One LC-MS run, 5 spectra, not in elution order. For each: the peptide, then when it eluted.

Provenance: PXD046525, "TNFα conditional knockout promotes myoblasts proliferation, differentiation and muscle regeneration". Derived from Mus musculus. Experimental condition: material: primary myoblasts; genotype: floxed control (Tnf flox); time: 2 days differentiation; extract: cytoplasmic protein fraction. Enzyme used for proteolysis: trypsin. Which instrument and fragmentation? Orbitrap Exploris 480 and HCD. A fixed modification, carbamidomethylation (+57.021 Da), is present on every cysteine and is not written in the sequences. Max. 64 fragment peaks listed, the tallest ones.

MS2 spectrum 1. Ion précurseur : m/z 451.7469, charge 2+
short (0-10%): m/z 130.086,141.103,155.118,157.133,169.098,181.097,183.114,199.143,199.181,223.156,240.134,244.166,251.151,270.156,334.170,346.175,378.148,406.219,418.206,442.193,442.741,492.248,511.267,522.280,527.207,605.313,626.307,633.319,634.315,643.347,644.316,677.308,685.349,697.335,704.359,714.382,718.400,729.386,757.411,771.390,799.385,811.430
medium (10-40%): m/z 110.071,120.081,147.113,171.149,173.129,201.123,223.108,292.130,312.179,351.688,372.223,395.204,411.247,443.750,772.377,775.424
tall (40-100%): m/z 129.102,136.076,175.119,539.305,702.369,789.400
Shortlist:
#1 LSYQVHR: confident
Peaks accounted for: 110.071 -> immonium H | 136.076 -> immonium Y | 173.129 -> a2+ | 175.119 -> y1+ | 183.114 -> b2-H2O+ | 201.123 -> b2+ | 270.156 -> y4++ | 292.130 -> int(YQ) | 312.179 -> y2+ | 346.175 -> b3-H2O+ | 351.688 -> y5++ | 395.204 -> y6++ | 411.247 -> y3+ | 442.741 -> p-H2O++ | 492.248 -> b4+ | 522.280 -> y4-NH3+ | 539.305 -> y4+ | 685.349 -> y5-NH3+ | 702.369 -> y5+ | 771.390 -> y6-H2O+ | 772.377 -> y6-NH3+ | 789.400 -> y6+
Eluted at 11.9 min

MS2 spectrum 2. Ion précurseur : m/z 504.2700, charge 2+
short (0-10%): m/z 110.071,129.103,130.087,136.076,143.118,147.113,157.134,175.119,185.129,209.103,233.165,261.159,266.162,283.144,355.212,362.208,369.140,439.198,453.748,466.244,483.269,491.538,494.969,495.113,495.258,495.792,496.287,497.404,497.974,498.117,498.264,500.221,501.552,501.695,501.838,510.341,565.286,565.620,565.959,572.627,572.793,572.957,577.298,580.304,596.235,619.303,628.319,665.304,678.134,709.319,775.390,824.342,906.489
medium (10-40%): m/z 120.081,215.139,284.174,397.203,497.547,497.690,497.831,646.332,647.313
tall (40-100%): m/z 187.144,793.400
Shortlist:
#1 TLFYQAHK: confident
Peaks accounted for: 110.071 -> immonium H | 120.081 -> immonium F | 129.103 -> y1-H2O+ | 130.087 -> y1-NH3+ | 136.076 -> immonium Y | 147.113 -> y1+ | 187.144 -> a2+ | 209.103 -> int(AH) | 215.139 -> b2+ | 233.165 -> int(LF-CO) | 261.159 -> int(LF) | 266.162 -> y2-H2O+ | 284.174 -> y2+ | 355.212 -> y3+ | 362.208 -> b3+ | 397.203 -> y6++ | 439.198 -> int(FYQ) | 453.748 -> y7++ | 466.244 -> y4-NH3+ | 483.269 -> y4+ | 495.258 -> p-H2O++ | 646.332 -> y5+ | 793.400 -> y6+ | 906.489 -> y7+
Eluted at 19.0 min

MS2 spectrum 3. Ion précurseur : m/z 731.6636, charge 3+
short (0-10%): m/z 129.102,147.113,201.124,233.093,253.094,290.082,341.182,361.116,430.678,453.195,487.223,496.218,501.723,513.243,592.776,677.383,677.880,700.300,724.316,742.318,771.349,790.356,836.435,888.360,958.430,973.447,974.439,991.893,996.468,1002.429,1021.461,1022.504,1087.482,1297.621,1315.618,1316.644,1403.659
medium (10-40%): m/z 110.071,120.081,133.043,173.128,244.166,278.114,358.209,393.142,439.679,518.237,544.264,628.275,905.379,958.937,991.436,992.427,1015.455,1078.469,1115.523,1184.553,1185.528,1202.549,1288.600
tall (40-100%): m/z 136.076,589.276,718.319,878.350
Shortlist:
#1 YNDFLHDPLSLCEACNPK: confident
Peaks accounted for: 110.071 -> immonium H | 120.081 -> immonium F | 129.102 -> y1-H2O+ | 133.043 -> immonium C(cam) | 136.076 -> immonium Y | 147.113 -> y1+ | 173.128 -> int(LS-CO) | 201.124 -> int(LS) | 244.166 -> y2+ | 253.094 -> int(HD) | 278.114 -> b2+ | 290.082 -> int(CE) | 341.182 -> y3-NH3+ | 358.209 -> y3+ | 361.116 -> int(CEA) | 393.142 -> b3+ | 430.678 -> y7-H2O++ | 439.679 -> y7++ | 453.195 -> b7++ | 487.223 -> y8-H2O++ | 496.218 -> y8++ | 501.723 -> b8++ | 513.243 -> int(DFLH) | 518.237 -> y4+ | 589.276 -> y5+ | 592.776 -> b10-H2O++ | 700.300 -> y6-H2O+ | 718.319 -> y6+ | 790.356 -> b6+ | 878.350 -> y7+ | 888.360 -> b7-NH3+ | 905.379 -> b7+ | 958.430 -> y16++ | 958.937 -> y16++ 13C | 974.439 -> a8+ | 991.436 -> y8+ | 1002.429 -> b8+ | 1015.455 -> y17++ | 1078.469 -> y9+ | 1115.523 -> b9+ | 1184.553 -> b10-H2O+ | 1185.528 -> b10-NH3+ | 1202.549 -> b10+ | 1288.600 -> y11+ | 1297.621 -> b11-H2O+ | 1315.618 -> b11+
Eluted at 65.8 min

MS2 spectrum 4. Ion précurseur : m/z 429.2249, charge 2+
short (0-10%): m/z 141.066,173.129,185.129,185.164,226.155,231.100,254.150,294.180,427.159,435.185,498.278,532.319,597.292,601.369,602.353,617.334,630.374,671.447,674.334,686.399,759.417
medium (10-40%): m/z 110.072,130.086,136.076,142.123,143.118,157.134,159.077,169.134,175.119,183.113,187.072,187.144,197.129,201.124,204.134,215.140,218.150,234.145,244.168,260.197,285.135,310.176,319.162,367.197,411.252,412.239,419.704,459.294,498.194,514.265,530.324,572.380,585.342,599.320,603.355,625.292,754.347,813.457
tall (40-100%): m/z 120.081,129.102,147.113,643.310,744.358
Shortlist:
#1 LTEFGYK: confident
Peaks accounted for: 120.081 -> immonium F | 129.102 -> y1-H2O+ | 130.086 -> y1-NH3+ | 136.076 -> immonium Y | 147.113 -> y1+ | 187.144 -> a2+ | 197.129 -> b2-H2O+ | 215.140 -> b2+ | 231.100 -> int(TE) | 310.176 -> y2+ | 367.197 -> y3+ | 435.185 -> int(TEFG) | 514.265 -> y4+ | 625.292 -> y5-H2O+ | 643.310 -> y5+ | 744.358 -> y6+
Eluted at 26.4 min

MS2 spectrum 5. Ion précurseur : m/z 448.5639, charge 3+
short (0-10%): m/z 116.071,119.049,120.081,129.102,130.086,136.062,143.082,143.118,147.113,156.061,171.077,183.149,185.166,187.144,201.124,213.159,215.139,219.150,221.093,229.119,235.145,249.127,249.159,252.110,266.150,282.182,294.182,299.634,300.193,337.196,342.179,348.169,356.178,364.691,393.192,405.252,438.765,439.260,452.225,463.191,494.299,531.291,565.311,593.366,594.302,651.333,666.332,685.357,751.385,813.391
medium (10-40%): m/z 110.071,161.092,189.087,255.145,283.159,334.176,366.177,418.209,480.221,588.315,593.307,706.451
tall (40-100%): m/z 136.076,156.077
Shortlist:
#1 DIHNIYGLYVH: confident
Peaks accounted for: 110.071 -> immonium H | 136.076 -> immonium Y | 156.077 -> y1+ | 201.124 -> a2+ | 221.093 -> int(YG) | 229.119 -> b2+ | 252.110 -> int(HN) | 255.145 -> y2+ | 266.150 -> y4++ | 334.176 -> int(IYG) | 348.169 -> b3-H2O+ | 366.177 -> b3+ | 418.209 -> y3+ | 452.225 -> a4+ | 463.191 -> b4-NH3+ | 480.221 -> b4+ | 531.291 -> y4+ | 565.311 -> a5+ | 588.315 -> y5+ | 593.307 -> b5+ | 751.385 -> y6+ | 813.391 -> b7+
Eluted at 56.8 min